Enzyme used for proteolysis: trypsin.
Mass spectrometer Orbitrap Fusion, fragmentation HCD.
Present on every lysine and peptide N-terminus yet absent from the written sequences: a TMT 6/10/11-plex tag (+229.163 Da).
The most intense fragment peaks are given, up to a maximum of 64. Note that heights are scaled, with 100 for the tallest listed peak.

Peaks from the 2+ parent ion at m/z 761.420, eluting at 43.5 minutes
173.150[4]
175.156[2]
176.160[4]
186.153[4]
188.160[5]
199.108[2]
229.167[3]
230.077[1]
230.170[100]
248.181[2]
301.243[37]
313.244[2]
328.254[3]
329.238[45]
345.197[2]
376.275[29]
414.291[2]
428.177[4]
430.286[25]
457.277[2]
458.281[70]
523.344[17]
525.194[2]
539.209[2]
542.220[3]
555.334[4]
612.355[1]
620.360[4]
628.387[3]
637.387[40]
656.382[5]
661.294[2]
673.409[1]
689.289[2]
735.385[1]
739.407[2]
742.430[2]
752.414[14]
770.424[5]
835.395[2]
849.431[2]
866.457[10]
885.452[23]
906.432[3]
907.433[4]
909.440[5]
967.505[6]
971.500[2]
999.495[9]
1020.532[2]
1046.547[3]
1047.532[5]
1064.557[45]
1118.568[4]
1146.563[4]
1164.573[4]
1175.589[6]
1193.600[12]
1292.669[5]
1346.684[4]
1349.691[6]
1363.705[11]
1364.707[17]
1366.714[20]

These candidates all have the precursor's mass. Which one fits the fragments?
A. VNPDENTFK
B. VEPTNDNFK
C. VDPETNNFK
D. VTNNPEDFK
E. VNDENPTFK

VEPTNDNFK, candidate B. Count of matched b and y ions: 6 for A, 16 for B, 8 for C, 7 for D and 6 for E.

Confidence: confident, 99%
Fragment annotation: 376.275 y1+ +K, 523.344 y2+ +F, 637.387 y3+ +N, 752.414 y4+ +D, 866.457 y5+ +N, 967.505 y6+ +T, 1064.557 y7+ +P, 1193.600 y8+ +E, 329.238 b1+ +V, 458.281 b2+ +E, 555.334 b3+ +P, 656.382 b4+ +T, 770.424 b5+ +N, 885.452 b6+ +D, 999.495 b7+ +N, 1146.563 b8+ +F, 620.360 y3-NH3+, 735.385 y4-NH3+, 849.431 y5-NH3+, 1046.547 y7-H2O+, 1047.532 y7-NH3+, 1175.589 y8-H2O+, 301.243 a1+, 430.286 a2+, 628.387 a4+, 742.430 a5+, 971.500 a7+, 1118.568 a8+, 199.108 int(PT), 230.077 int(ND), 428.177 int(PTND), 542.220 int(PTNDN), 689.289 int(PTNDNF), 230.170 tag ion